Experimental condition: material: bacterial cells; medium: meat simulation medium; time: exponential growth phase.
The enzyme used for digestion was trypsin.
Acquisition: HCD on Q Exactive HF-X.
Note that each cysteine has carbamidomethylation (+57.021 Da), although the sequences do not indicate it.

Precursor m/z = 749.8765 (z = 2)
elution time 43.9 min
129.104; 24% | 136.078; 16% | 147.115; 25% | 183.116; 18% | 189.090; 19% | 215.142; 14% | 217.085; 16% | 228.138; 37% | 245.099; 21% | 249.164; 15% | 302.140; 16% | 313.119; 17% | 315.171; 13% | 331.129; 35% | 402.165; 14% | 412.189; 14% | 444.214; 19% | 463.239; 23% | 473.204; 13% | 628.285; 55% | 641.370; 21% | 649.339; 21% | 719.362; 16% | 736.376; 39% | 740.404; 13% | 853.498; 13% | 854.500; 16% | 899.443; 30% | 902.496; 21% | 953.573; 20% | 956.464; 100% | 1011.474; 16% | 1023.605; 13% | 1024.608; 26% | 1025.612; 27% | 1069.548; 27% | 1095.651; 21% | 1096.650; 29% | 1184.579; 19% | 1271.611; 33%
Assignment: GAVSDLGYSSVNAMK (confidence 0.99)
Calculated mass: 1497.7133 Da
Mass error: +16.7 ppm
Matched intensity: 46%
Backbone bonds with an ion: 9 of 14
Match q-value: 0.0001
Source protein: Phosphate-binding protein (pstS, A0A1D2LUP7)
Fragment assignments:
129.104; 24% (y1-H2O) | 136.078; 16% (imm(Y)) | 147.115; 25% (y1) | 183.116; 18% (none) | 189.090; 19% (none) | 215.142; 14% (none) | 217.085; 16% (none) | 228.138; 37% (b3) | 245.099; 21% (none) | 249.164; 15% (none) | 302.140; 16% (internal VSD) | 313.119; 17% (none) | 315.171; 13% (b4) | 331.129; 35% (none) | 402.165; 14% (none) | 412.189; 14% (b5-H2O) | 444.214; 19% (none) | 463.239; 23% (y4) | 473.204; 13% (none) | 628.285; 55% (none) | 641.370; 21% (none) | 649.339; 21% (y6) | 719.362; 16% (none) | 736.376; 39% (y7) | 740.404; 13% (none) | 853.498; 13% (none) | 854.500; 16% (none) | 899.443; 30% (y8) | 902.496; 21% (none) | 953.573; 20% (none) | 956.464; 100% (y9) | 1011.474; 16% (none) | 1023.605; 13% (none) | 1024.608; 26% (none) | 1025.612; 27% (none) | 1069.548; 27% (y10) | 1095.651; 21% (none) | 1096.650; 29% (none) | 1184.579; 19% (y11) | 1271.611; 33% (y12)